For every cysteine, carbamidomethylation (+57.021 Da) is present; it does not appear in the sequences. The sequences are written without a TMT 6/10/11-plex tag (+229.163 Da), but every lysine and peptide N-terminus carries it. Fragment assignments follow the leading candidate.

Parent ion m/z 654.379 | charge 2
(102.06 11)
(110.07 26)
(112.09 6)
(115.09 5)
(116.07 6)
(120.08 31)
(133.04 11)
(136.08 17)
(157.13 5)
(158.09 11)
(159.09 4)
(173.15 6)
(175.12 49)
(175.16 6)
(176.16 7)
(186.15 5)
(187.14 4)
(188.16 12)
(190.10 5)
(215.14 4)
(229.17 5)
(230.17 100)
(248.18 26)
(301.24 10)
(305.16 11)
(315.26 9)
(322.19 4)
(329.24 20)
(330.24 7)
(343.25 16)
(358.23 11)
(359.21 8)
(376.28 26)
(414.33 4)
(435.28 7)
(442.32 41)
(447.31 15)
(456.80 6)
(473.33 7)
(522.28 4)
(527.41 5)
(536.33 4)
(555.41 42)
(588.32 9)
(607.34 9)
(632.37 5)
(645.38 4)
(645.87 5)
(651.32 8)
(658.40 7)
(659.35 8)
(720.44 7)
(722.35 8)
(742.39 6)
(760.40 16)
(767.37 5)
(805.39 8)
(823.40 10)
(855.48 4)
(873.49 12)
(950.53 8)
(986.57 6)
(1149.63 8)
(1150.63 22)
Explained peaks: 175.12 (y1 +R) | 322.19 (y2 +F) | 720.44 (y6) | 950.53 (y8 +TE) | 358.23 (b1 +Q) | 588.32 (b3 +TE) | 659.35 (b4 +A) | 760.40 (b5 +T) | 873.49 (b6 +L) | 986.57 (b7 +L) | 158.09 (y1-NH3) | 305.16 (y2-NH3) | 742.39 (b5-H2O) | 855.48 (b6-H2O) | 330.24 (a1) | 645.38 (precursor-H2O 2+) | 645.87 (precursor-NH3 2+) | 102.06 (imm(E)) | 112.09 (imm(R-NH3)) | 120.08 (imm(F)) | 230.17 (cleaved tag)
ID: QTEATLLFR - confident
PTMs: only the fixed ones
Backbone bonds with an ion: 7 of 8
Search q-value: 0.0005
Protein: Apolipoprotein B (APOB, E1BNR0)
Organism: Bos taurus
Observed mass: 1306.743 Da

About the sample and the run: Species: Bos taurus. The protein sample was treated with trypsin for digestion. Instrument: Q Exactive.